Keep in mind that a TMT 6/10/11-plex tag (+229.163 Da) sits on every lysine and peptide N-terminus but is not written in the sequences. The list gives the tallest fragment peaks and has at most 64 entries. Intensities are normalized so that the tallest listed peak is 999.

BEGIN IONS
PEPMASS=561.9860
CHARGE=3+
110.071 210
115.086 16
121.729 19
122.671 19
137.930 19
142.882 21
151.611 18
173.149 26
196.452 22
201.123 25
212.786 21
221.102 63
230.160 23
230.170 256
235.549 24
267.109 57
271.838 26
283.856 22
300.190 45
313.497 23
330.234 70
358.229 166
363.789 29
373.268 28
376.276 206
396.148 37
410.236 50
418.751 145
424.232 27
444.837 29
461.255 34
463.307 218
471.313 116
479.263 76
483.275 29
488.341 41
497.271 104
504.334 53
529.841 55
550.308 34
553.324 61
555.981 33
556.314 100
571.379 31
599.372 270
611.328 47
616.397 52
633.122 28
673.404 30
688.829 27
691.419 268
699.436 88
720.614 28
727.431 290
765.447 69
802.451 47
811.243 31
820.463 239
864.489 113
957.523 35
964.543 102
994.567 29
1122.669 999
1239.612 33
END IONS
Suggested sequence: QLQQHEEVSK (99%)
Elemental formula: C67[13C]8H124N18[15N]2O23 | Calculated monoisotopic mass: 1682.9357 Da | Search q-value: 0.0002 | Source protein: Small ribosomal subunit protein mS31 (MRPS31, A0A8C0RZR7) | Protein's organism: Canis lupus | Stretches of unproven order: E7-V8
Interpreted peaks: {"y1 +K": 376.28, "y2 +S": 463.31, "y4 +EV": 691.42, "y5 +E": 820.46, "y6 +H": 957.52, "y6^2+": 479.26, "b1 +Q": 358.23, "b2 +L": 471.31, "b3 +Q": 599.37, "b4 +Q": 727.43, "b5 +H": 864.49, "b6^2+ +E": 497.27, "b8^2+ +EV": 611.33, "y4-H2O": 673.40, "y5-H2O": 802.45, "b5-NH3^2+": 424.23, "a1": 330.23, "a3": 571.38, "a4": 699.44, "parent-H2O^3+": 555.98, "parent-NH3^3+": 556.31, "int HE": 267.11, "int HEE": 396.15, "immonium H": 110.07, "intact tag": 230.17}

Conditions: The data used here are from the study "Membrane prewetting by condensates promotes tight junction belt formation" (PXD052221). Organism: Canis lupus familiaris. The sample: strain: MDCK-II. Digestion enzyme: trypsin. Spectrometer: Orbitrap Fusion Lumos.